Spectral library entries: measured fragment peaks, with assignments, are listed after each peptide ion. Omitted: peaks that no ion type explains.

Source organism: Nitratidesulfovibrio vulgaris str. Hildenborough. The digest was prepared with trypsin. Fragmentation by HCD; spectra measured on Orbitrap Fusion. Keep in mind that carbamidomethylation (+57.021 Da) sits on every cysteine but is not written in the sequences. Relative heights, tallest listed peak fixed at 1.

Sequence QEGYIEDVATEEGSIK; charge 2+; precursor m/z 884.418
-----
- 1510.735   0.263 y14
- 1453.707   0.067 y13
- 1290.647   0.516 y12
- 1177.563   1.000 y11
- 1159.553   0.193 y11-H2O
- 1048.521   0.585 y10
- 1030.510   0.059 y10-H2O
- 933.493   0.324 y9
- 875.417   0.816 parent-H2O²⁺
- 834.424   0.667 y8
- 817.341   0.105 b7-H2O
- 763.386   0.368 y7
- 702.309   0.069 b6-H2O
- 662.340   0.140 y6
- 574.253   0.155 b5-NH3
- 573.269   0.031 b5-H2O
- 533.295   0.184 y5
- 478.196   0.182 b4
- 461.169   0.446 b4-NH3
- 460.184   0.162 b4-H2O
- 450.202   0.119 a4
- 404.252   0.303 y4
- 358.162   0.085 int(IED)
- 350.136   0.069 int(EGY)
- 315.131   0.187 b3
- 298.104   0.086 b3-NH3
- 297.120   0.066 b3-H2O
- 260.198   0.032 y2
- 258.110   0.249 b2
- 243.134   0.060 int(IE)
- 241.083   0.147 b2-NH3
- 240.099   0.109 b2-H2O
- 230.114   0.173 a2
- 201.124   0.071 int(SI)
- 173.128   0.059 int(SI-CO)
- 147.113   0.075 y1
- 136.076   0.655 Y immonium
- 101.071   0.055 a1
-----
Reliability: very high, 99%

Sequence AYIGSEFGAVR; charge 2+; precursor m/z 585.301
-----
- 935.499   0.433 y9
- 917.487   0.011 y9-H2O
- 822.414   1.000 y8
- 804.405   0.051 y8-H2O
- 765.390   0.164 y7
- 678.361   0.072 y6
- 660.347   0.016 y6-H2O
- 549.317   0.193 y5
- 459.247   0.014 y9-H2O²⁺
- 402.247   0.101 y4
- 385.222   0.014 y4-NH3
- 374.193   0.013 y7-H2O²⁺
- 348.192   0.011 b3
- 274.188   0.013 y2
- 235.109   0.350 b2
- 207.114   0.497 a2
- 175.120   0.064 y1
- 171.113   0.034 int(IG)
- 136.076   0.208 Y immonium
- 120.081   0.011 F immonium
-----
Reliability: very high, 99%